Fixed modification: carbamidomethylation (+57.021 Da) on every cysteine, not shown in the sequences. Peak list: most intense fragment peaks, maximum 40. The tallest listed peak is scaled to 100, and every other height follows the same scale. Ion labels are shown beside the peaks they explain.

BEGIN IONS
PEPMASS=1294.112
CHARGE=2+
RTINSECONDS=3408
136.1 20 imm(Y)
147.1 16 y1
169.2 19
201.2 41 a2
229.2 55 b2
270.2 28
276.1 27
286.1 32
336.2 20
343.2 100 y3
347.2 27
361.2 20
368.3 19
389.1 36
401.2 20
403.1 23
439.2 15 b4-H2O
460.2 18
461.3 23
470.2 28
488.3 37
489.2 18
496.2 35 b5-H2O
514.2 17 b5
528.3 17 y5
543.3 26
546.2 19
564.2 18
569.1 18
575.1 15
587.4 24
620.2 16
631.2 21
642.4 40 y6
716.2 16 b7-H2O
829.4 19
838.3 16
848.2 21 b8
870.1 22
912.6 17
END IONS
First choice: EVIDGYGNPATFYQM[Oxidation]QDNGKPVK (prob. 0.90)
Modifications: oxidation on M15
Molecular formula: C114H171N29O38S
Order not fixed by the main ion series: E1-V2, I3-G5, Y6-N8, P9-D17, G19-K20, P21-V22

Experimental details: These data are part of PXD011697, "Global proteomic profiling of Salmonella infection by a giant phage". Taxon: Salmonella phage SPN3US. Recorded for this sample: material: cells; medium: M9CA medium with glucose. The protease used was trypsin. MS instrument: Orbitrap Fusion Lumos. Fragment tolerance: 0.5 m/z.